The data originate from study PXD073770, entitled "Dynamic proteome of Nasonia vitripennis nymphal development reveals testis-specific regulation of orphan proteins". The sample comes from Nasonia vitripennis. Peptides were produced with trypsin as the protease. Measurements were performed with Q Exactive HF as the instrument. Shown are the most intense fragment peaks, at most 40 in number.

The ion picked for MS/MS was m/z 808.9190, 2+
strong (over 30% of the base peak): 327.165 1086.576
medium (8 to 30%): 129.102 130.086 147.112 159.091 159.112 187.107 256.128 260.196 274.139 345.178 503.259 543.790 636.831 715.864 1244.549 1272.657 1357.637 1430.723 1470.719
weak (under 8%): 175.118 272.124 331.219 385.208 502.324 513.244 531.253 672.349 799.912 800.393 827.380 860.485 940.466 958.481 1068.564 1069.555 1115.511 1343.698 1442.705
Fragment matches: 147.112 y1; 260.196 y2; 502.324 y4; 860.485 y7; 1086.576 y9; 543.790 y9++; 1272.657 y10; 636.831 y10++; 1343.698 y11; 672.349 y11++; 1430.723 y12; 715.864 y12++; 187.107 b2; 274.139 b3; 345.178 b4; 531.253 b5; 1115.511 b10; 1244.549 b11; 1357.637 b12; 1470.719 b13; 129.102 y1-H2O; 130.086 y1-NH3; 1068.564 y9-H2O; 1069.555 y9-NH3; 256.128 b3-H2O; 327.165 b4-H2O; 513.244 b5-H2O; 159.112 a2; 503.259 a5; 799.912 parent-H2O++; 800.393 parent-NH3++; 159.091 imm(W)
Possible identities:
  SVSAWPESRDEIIK [99%]
Modified residues: none | Chemical formula: C71H113N19O24 | Monoisotopic mass: 1615.8206 Da | Precursor mass error: +1.8 ppm | Explained intensity: 92% | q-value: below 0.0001 | From protein: Peptidase M20 dimerisation domain-containing protein (A0A7M7HCK2) | Measured neutral mass: 1615.823 Da